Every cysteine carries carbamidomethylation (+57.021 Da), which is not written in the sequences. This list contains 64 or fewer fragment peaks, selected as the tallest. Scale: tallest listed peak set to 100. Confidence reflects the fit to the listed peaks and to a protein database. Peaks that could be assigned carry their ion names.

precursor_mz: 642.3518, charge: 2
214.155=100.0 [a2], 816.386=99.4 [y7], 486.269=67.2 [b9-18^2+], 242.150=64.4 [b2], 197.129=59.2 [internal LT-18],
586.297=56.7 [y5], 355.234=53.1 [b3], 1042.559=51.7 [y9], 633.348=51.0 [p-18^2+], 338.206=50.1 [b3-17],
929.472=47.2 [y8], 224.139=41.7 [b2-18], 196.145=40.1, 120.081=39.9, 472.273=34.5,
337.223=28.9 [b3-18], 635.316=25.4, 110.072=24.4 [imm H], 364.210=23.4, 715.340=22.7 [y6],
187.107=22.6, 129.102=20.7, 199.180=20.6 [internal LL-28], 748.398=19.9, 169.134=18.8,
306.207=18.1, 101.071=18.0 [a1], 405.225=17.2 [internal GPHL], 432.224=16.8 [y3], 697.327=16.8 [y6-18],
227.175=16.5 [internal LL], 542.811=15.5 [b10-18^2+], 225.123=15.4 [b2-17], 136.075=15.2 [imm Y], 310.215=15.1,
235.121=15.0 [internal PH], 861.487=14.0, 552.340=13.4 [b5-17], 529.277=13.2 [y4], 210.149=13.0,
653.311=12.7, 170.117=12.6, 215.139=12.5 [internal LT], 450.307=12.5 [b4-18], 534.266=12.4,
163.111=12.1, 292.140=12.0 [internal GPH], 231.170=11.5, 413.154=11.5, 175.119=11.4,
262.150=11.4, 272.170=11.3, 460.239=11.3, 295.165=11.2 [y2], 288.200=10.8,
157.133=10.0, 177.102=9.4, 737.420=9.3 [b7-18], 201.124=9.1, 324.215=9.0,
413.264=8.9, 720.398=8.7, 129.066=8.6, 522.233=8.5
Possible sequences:
  QLLLTEGPHLY (prob. 99%)
PTMs: none | Calculated mass: 1282.6921 Da | Mass error: -2.4 ppm | Explained intensity: 68%

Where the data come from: Sample organism: Homo sapiens. Peptides were fragmented with HCD.